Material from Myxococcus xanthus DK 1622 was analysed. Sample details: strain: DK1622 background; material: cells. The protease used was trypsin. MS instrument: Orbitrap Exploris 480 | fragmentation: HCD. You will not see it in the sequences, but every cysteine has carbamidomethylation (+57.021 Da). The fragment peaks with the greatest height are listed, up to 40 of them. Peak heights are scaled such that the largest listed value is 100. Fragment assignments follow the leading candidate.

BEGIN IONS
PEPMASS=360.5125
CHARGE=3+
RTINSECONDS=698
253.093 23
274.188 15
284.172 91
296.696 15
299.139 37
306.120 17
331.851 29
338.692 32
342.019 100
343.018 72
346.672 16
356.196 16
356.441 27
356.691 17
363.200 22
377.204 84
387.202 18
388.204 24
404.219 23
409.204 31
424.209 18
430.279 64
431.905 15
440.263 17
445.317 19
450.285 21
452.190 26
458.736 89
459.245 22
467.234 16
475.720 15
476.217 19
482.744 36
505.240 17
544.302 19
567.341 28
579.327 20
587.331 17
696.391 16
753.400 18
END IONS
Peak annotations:
* 284.172 = y5^2
* 299.139 = a2
* 377.204 = y7^2
* 430.279 = y4
* 458.736 = y8^2
* 567.341 = y5
* 753.400 = y7
Leading candidate: YYGEHAAIR
Confidence: 99%
PTMs: none | Formula: C49H70N14O14 | Calculated monoisotopic mass: 1078.5196 Da | Mass error: -3.6 ppm | Intensity explained: 34% | Cleavages seen: 4 of 8 | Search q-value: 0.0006 | Protein: ABC transporter, ATP-binding protein (MXAN_1547, Q1DC24) | Taxon: Myxococcus xanthus | Order not shown by the fragments: G3-E4, A6-R9